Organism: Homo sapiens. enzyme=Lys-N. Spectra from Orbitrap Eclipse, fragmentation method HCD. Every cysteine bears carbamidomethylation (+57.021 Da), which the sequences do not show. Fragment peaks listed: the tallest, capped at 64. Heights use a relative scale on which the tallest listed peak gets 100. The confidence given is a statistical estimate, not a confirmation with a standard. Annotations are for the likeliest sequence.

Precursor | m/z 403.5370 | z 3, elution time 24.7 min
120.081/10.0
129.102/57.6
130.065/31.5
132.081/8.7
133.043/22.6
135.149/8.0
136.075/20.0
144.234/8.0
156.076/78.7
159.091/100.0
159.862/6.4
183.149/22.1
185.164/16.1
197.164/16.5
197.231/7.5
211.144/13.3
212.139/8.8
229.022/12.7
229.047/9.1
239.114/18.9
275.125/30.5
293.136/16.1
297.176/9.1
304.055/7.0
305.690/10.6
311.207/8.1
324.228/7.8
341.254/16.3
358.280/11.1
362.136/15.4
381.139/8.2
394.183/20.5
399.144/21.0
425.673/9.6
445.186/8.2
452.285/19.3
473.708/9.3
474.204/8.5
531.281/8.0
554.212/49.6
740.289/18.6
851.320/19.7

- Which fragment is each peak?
  156.076,y(1) +H
293.136,y(2) +H
394.183,y(3) +T
554.212,y(4) +C
740.289,y(5) +W
341.254,b(3) +KVI
275.125,y(2)-H2O
851.320,y(6)-NH3
425.673,y(6)-H2O^2
211.144,b(2)-NH3
324.228,b(3)-NH3
452.285,b(4)-NH3
239.114,TH internal
399.144,CTH internal
133.043,immonium C(cam)
159.091,immonium W

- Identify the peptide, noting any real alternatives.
  KVIQWCTHH 0.99